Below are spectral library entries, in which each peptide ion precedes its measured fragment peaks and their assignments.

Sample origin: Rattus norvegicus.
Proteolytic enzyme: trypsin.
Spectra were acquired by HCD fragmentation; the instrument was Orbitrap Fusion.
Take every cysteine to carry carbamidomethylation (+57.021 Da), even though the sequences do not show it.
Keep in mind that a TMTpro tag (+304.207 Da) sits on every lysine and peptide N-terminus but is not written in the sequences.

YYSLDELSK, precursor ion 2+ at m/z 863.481
136.076 9 imm. Y
171.113 4
174.153 4
175.119 16
175.156 4
179.170 6
198.076 18
201.124 4 int(SL)
230.170 51
232.177 8
233.180 18
248.194 10
301.555 5
304.230 7
305.214 59 intact tag
323.224 4
327.118 8
376.288 4
388.287 17
404.282 4
406.261 6
418.298 5
420.240 8
440.282 50 a1+
450.317 4
451.320 74 y1+
468.278 100 b1+
537.348 4
538.352 45 y2+
603.347 16 a2+
631.341 37 b2+
633.352 8
651.436 20 y3+
658.303 4
690.377 9 a3+
700.362 10 b3-H2O+
718.372 30 b3+
721.207 8
740.386 4
760.453 45
762.395 56
762.466 10 y4-H2O+
774.467 24
780.353 5
780.480 28 y4+
791.415 4
803.460 5 a4+
813.446 6 b4-H2O+
831.455 13 b4+
895.506 14 y5+
946.484 56 b5+
1008.588 7 y6+
1047.523 6
1075.526 40 b6+
1077.615 4 y7-H2O+
1095.619 12 y7+
1160.612 5 a7+
1188.609 11 b7+
1258.682 11 y8+
1553.821 4
1564.816 6
1565.822 14
1569.828 15
1570.834 15
Estimated probability: 0.99

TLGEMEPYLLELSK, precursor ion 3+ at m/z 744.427
120.081 12
136.076 11 imm. Y
145.061 3
159.077 2
159.092 3
173.056 26
175.119 3
199.181 9 int(LL-CO)
201.124 3 int(LS)
215.139 8 int(LE-CO)
227.176 7 int(LL)
230.171 25
232.177 8
233.129 43 int(PY-CO)
243.135 6 int(LE)
244.093 13
256.093 3
261.091 8 int(EM)
261.124 29 int(PY)
305.215 25 intact tag
323.226 2
346.214 2
348.258 2
356.219 3 int(LLE)
374.208 11 int(PYL)
385.136 2
388.252 2
388.289 8
404.283 2
406.264 15 b1+
418.730 5
428.142 7
446.153 12
450.318 2
451.321 100 y1+
483.252 3
505.331 8
519.348 12 b2+
538.354 54 y2+
550.390 18
559.237 6
564.405 2
576.369 9 b3+
598.390 10
615.423 2
618.416 3
631.411 3
651.438 22 y3+
677.418 2 a4+
705.412 54 b4+
746.474 6
750.508 2
762.468 2 y4-H2O+
780.481 11 y4+
782.484 3
836.452 22 b5+
837.537 2
859.463 2
893.565 5 y5+
937.497 10 a6+
964.492 2
965.496 72 b6+
1062.550 2 b7+
1225.610 9 b8+
Estimated probability: 0.99

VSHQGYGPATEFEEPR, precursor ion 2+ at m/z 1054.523
140.082 9
158.092 9 y1-NH3+
175.119 32 y1+
186.765 4
225.098 7 int(SH)
230.170 7
233.180 8
254.161 5 y2-H2O+
255.145 21 y2-NH3+
272.172 100 y2+
277.118 4 int(EF)
301.555 6
305.214 26 intact tag
309.156 6
316.833 4
318.118 3
353.156 4 int(SHQ)
375.575 3
376.288 52 a1+
381.176 4
383.204 6 y3-H2O+
401.214 15 y3+
404.283 60 b1+
407.230 4
461.431 4
473.304 8 b2-H2O+
491.315 25 b2+
517.271 6
530.257 4 y4+
569.377 5
600.379 14 a3+
610.363 5 b3-H2O+
628.373 15 b3+
642.835 8 b10-H2O++
645.400 11
658.285 4
677.326 21 y5+
707.356 5 b11-H2O++
720.717 9
728.437 5 a4+
756.433 21 b4+
813.453 10 b5+
948.520 12 a6+
976.516 8 b6+
1033.539 6 b7+
1075.504 12 y9+
1132.527 17 y10+
1295.589 6 y11+
1352.611 27 y12+
1370.681 3
1462.654 4 y13-H2O+
1463.640 9 y13-NH3+
1480.663 7 y13+
1617.721 8 y14+
1687.744 3 y15-NH3+
1704.753 12 y15+
1930.869 6
1932.887 4
1946.902 5
1947.898 19
1951.905 9
1952.910 13
1953.923 19
1977.554 4
Estimated probability: 0.99

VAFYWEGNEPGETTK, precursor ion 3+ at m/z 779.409
120.081 32 imm. F
136.076 41 imm. Y
155.082 30 int(PG)
159.092 84 imm. W
170.061 6
172.072 10 int(GN)
175.119 23
187.072 8 int(EG)
187.087 7
209.093 5
217.134 6
226.083 11 int(NE-H2O)
230.171 33
232.177 7
233.181 12
244.093 10 int(NE)
248.195 5
256.130 9
283.104 8 int(EGN-H2O)
284.088 9
284.125 19 int(EPG)
288.204 18
301.115 13 int(EGN)
305.215 40 intact tag
323.226 8
348.257 5
350.151 6 int(YW)
367.162 8
376.289 16 a1+
388.289 10
404.284 49 b1+
418.299 9
420.242 33 y5++
451.321 70 y1+
459.766 6 y6-H2O++
468.771 13 y6++
475.321 53 b2+
492.319 6
519.311 19
520.315 31
536.338 5
537.341 11
552.369 43 y2+
594.395 13 a3+
598.391 9
605.324 20
619.375 8
620.378 24
622.390 77 b3+
647.370 20
648.373 100
653.417 32 y3+
676.360 23
751.417 10
757.458 18 a4+
782.459 7 y4+
785.453 74 b4+
789.446 8
821.469 6 y5-H2O+
839.481 20 y5+
936.535 29 y6+
943.538 5 a5+
971.526 10 b5+
1100.573 7 b6+
Estimated probability: 0.99

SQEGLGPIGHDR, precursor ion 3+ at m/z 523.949
143.118 6
155.081 21 int(GP)
158.092 5 y1-NH3+
167.093 6 int(GH-CO)
175.119 63 y1+
183.149 32 int(PI-CO)
187.072 6 int(EG)
195.088 21 int(GH)
198.124 15
201.123 7
211.144 6 int(PI)
212.744 36
212.933 8
226.119 7
230.170 11
241.082 12
248.194 5
251.651 9
253.093 6 int(HD)
290.146 10 y2+
305.214 23 intact tag
307.659 9
310.114 9 int(GHD)
325.177 8
338.719 8
347.685 12 y6++
364.820 7
366.818 9
374.236 12
376.196 8 y7++
382.831 25
384.793 6
384.830 58
384.849 8
387.245 6
388.287 6
391.262 10
392.246 44 b1+
402.843 11
402.858 11
409.273 11
427.204 11 y3+
451.320 28
467.200 9 y4-NH3+
484.226 91 y4+
492.310 10 a2+
502.294 14 b2-H2O+
506.297 6
520.305 52 b2+
534.357 7
548.300 7
562.352 10
564.404 8
597.310 42 y5+
649.348 25 b3+
675.436 5
688.357 6 b4-H2O+
689.342 5 b4-NH3+
694.363 39 y6+
705.367 6
706.369 100 b4+
751.385 52 y7+
791.458 11 a5+
819.451 6 b5+
Estimated probability: 0.99

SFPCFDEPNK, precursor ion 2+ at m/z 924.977
168.549 7
173.150 8
175.119 10
178.166 7
179.170 9
184.108 8
230.170 43
232.177 10
233.180 23
248.194 8
258.090 11 int(PC)
288.203 8
301.570 11
305.214 65 intact tag
323.225 8
348.256 15
364.251 18 a1+
374.236 22
380.227 8
388.288 26
392.246 100 b1+
414.278 13
442.273 24
451.320 88 y1+
505.286 8
511.320 34 a2+
520.186 17 int(PCFD)
521.304 25 b2-H2O+
539.315 39 b2+
557.300 31
564.403 22
565.362 11 y2+
592.362 8
645.389 10 y3-NH3+
648.138 8
649.227 10 int(PCFDE)
662.415 88 y3+
663.472 14
686.342 25
721.707 16
743.135 7
746.506 9
757.380 36
768.401 9 a4+
773.448 25 y4-H2O+
791.457 17 y4+
796.401 8 b4+
844.983 16
906.485 9 y5+
915.462 14
933.591 7
943.458 19 b5+
1026.495 14
1058.492 22 b6+
1125.559 9
1132.299 7
1187.531 16 b7+
1310.633 13 y8+
1473.201 7
1507.647 7
1527.818 7
1533.836 7
1533.944 7
1693.833 10
Estimated probability: 0.99